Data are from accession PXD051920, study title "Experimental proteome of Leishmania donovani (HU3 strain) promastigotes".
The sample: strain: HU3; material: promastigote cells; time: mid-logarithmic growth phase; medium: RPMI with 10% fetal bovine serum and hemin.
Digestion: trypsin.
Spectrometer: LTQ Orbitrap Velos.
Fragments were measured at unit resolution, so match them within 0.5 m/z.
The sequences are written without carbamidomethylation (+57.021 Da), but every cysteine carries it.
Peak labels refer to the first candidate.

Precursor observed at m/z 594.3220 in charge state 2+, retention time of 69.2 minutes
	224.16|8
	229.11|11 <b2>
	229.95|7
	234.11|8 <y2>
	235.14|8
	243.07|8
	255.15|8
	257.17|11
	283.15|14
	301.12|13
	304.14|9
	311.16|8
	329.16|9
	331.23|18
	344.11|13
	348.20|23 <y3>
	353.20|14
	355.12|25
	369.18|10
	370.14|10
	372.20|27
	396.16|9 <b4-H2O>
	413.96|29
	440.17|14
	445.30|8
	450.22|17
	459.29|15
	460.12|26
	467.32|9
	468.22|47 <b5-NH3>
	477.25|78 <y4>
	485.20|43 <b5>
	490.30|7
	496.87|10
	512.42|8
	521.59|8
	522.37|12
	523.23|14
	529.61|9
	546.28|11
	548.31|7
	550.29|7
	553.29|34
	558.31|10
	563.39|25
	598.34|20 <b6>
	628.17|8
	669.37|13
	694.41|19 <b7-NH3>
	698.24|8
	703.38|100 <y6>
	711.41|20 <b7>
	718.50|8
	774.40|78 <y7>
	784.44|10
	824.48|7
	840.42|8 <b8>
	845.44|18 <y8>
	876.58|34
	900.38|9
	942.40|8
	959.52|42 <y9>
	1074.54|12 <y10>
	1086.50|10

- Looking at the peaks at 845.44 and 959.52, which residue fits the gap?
  Spacing 114.08 -> asparagine (N), residue mass 114.04.

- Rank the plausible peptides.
  IDNAAILENSK
Certainty: 0.99
Other candidates: none close

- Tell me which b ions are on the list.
  b2, b5, b6, b7 and b8.

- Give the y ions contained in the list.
  y2, y3, y4, y6, y7, y8, y9 and y10.